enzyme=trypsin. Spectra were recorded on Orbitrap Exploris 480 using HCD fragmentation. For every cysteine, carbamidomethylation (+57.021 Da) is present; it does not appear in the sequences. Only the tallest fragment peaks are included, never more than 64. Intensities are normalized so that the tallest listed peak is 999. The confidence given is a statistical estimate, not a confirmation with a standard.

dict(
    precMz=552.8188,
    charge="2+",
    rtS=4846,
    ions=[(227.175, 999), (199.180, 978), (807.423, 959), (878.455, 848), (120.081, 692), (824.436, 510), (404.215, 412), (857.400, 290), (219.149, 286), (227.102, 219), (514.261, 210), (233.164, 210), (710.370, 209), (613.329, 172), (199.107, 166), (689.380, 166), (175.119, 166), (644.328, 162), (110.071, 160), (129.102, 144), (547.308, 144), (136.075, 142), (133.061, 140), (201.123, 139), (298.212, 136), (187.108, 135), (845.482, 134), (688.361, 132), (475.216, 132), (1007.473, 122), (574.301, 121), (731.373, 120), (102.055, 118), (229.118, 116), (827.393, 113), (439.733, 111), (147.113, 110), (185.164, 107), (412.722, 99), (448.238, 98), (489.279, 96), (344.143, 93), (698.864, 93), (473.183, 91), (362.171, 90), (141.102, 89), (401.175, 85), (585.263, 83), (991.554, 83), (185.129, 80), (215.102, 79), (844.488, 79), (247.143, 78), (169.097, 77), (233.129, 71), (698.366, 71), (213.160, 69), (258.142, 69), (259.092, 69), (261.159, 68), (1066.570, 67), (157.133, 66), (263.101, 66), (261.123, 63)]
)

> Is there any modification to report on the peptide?
No modification to report.

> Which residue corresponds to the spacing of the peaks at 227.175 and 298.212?
Gap: 71.037 | Match: alanine (A) | Residue mass: 71.037

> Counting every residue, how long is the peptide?
Its length is 10 residues.

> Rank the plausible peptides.
LLAPYVDVSK
Conf.: very strong, 99%

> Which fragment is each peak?
y1-H2O 129.102; Imm-Y 136.075; internal AP-CO 141.102; y1 147.113; internal LA-CO 157.133; internal AP 169.097; internal LA 185.129; internal VS 187.108; a2 199.180; internal VD 215.102; b2 227.175; internal PY-CO 233.129; internal PY 261.123; b3 298.212; y7^2+ 404.215; y8^2+ 439.733; y4 448.238; internal PYVD 475.216; y5 547.308; y6 710.370; y7 807.423; y8 878.455
Probably co-isolated: RDEIVEDLNALDQK (3+), giving b3 401.175; b4 514.261; b5 613.329; y6 688.361; b7 857.400